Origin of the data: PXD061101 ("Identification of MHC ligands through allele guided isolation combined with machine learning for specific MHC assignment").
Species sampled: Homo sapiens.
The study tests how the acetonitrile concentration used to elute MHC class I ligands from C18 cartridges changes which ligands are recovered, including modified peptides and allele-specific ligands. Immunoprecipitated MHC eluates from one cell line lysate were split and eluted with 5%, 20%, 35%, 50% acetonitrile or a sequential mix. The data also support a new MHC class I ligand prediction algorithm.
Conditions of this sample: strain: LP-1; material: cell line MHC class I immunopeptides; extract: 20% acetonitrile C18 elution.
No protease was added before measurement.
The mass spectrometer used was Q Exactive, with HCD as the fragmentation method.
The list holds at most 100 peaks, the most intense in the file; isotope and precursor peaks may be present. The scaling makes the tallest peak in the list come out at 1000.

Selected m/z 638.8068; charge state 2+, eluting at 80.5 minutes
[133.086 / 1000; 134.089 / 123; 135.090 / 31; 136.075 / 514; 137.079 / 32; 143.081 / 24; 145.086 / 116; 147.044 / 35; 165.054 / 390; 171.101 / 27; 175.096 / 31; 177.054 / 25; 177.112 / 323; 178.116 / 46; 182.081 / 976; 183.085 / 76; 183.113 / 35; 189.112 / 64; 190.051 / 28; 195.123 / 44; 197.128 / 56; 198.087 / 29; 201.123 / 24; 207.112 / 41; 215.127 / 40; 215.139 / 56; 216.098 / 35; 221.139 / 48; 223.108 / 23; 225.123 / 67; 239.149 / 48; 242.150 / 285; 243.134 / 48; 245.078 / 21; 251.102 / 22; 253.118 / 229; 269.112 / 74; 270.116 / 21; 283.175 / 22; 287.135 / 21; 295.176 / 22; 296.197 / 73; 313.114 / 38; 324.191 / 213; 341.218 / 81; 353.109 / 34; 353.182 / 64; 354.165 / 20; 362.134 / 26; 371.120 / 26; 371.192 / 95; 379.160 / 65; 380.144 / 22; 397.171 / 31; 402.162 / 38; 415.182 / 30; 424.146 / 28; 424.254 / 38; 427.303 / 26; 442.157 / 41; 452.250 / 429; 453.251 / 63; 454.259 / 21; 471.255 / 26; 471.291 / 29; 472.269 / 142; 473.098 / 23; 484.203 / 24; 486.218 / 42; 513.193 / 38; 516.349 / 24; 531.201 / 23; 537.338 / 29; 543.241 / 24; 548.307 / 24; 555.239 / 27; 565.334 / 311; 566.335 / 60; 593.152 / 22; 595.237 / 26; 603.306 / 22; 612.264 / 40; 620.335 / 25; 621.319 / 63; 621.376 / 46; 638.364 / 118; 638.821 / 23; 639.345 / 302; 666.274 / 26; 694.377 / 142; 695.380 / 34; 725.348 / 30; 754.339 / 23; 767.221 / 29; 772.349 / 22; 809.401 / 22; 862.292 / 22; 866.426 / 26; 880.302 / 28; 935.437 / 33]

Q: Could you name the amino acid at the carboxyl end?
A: That is tyrosine (Y).

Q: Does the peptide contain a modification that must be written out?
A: Yes. To be listed: cyclisation to pyroglutamate on the N-terminus.

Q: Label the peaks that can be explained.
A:
- 182.081: y1
- 253.118: y2
- 324.191: b3
- 452.250: b4
- 565.334: b5
- 694.377: b6
- 809.401: b7
- 866.426: b8
- 548.307: b5-NH3
- 183.113: a2
- 296.197: a3
- 424.254: a4
- 537.338: a5
- 198.087: internal GSA-H2O
- 216.098: internal GSA
- 287.135: internal GSAA
- 341.218: internal VIQ
- 353.182: internal QLE-H2O
- 371.192: internal QLE
- 415.182: internal LEDG
- 486.218: internal QLED
- 136.075: immonium Y
- 137.079: immonium Y+i
- 183.085: y1+i
- 453.251: b4+i
- 566.335: b5+i
- 695.380: b6+i

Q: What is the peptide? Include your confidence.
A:
1) (-17.03)-QVIQLEDGSAAY - very strong

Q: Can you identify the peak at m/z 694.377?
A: The peak at m/z 694.377 is b6: the first 6 residues (QVIQLE), charge 1+.

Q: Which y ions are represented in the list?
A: y1 and y2.

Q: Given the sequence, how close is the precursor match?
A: The calculated m/z equals 638.8064; accordingly, the error equals +0.6 ppm.